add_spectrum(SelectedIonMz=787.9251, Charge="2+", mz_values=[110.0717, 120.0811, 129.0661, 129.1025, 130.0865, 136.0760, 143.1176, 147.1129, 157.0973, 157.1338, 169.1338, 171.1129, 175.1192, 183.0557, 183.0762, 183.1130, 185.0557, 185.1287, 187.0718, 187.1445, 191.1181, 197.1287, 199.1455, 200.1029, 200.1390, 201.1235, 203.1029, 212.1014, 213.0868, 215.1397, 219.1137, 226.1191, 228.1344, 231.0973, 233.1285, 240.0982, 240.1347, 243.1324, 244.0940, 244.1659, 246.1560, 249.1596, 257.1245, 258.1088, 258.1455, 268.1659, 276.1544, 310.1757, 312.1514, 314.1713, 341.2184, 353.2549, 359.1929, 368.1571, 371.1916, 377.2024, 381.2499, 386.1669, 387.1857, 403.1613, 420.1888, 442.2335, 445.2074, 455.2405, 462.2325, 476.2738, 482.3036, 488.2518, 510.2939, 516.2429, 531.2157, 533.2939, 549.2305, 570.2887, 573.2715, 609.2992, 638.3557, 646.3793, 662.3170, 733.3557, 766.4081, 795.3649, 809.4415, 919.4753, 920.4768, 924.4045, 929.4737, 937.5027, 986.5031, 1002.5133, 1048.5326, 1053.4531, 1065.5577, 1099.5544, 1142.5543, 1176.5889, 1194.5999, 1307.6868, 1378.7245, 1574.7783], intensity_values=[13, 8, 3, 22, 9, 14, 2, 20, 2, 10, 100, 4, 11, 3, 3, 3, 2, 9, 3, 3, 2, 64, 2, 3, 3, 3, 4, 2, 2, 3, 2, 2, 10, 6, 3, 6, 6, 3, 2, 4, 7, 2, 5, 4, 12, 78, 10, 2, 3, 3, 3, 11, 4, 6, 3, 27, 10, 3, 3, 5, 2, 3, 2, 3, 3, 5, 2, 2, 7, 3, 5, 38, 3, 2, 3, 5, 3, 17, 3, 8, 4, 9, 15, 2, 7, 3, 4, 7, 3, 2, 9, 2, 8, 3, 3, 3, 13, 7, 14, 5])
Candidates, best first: {"PVALEQQYIGVTEK": "99%"}
Formula: C71H115N17O23; Calculated mass: 1573.8352 Da; Error: +0.3 ppm; Intensity explained: 78%; Observed mass: 1573.836 Da
Explained peaks: 147.1129 -> y1 | 276.1544 -> y2 | 377.2024 -> y3 | 476.2738 -> y4 | 533.2939 -> y5 | 646.3793 -> y6 | 809.4415 -> y7 | 937.5027 -> y8 | 1065.5577 -> y9 | 1194.5999 -> y10 | 1307.6868 -> y11 | 1378.7245 -> y12 | 197.1287 -> b2 | 268.1659 -> b3 | 381.2499 -> b4 | 510.2939 -> b5 | 638.3557 -> b6 | 766.4081 -> b7 | 929.4737 -> b8 | 129.1025 -> y1-H2O | 130.0865 -> y1-NH3 | 258.1455 -> y2-H2O | 359.1929 -> y3-H2O | 920.4768 -> y8-NH3 | 1048.5326 -> y9-NH3 | 1176.5889 -> y10-H2O | 169.1338 -> a2 | 353.2549 -> a4 | 143.1176 -> internal VA-CO | 157.0973 -> internal GV | 157.1338 -> internal AL-CO | 171.1129 -> internal VA | 183.1130 -> internal VT-H2O | 185.1287 -> internal AL | 201.1235 -> internal VT | 203.1029 -> internal TE-CO | 213.0868 -> internal TE-H2O | 215.1397 -> internal LE-CO | 231.0973 -> internal TE | 240.0982 -> internal EQ-H2O | 243.1324 -> internal LE | 257.1245 -> internal QQ | 258.1088 -> internal EQ | 314.1713 -> internal ALE | 368.1571 -> internal EQQ-H2O | 371.1916 -> internal LEQ | 386.1669 -> internal EQQ | 387.1857 -> internal GVTE | 420.1888 -> internal QQY | 442.2335 -> internal ALEQ | 462.2325 -> internal QYIG | 549.2305 -> internal EQQY | 136.0760 -> imm(Y)

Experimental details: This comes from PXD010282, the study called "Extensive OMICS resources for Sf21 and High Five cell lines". The study's record names Spodoptera frugiperda and Trichoplusia ni. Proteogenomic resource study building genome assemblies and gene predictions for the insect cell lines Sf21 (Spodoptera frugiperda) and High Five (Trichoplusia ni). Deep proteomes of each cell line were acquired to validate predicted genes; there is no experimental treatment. Conditions of this sample: strain: Sf21; material: cells; extract: tryptic peptides, high pH reversed-phase prefractionated; method: MaxQuant Andromeda peak list, HCD FTMS. Peptides were generated by digestion with trypsin. Fragment m/z values are singly charged equivalents where a charge could be assigned, and as recorded otherwise.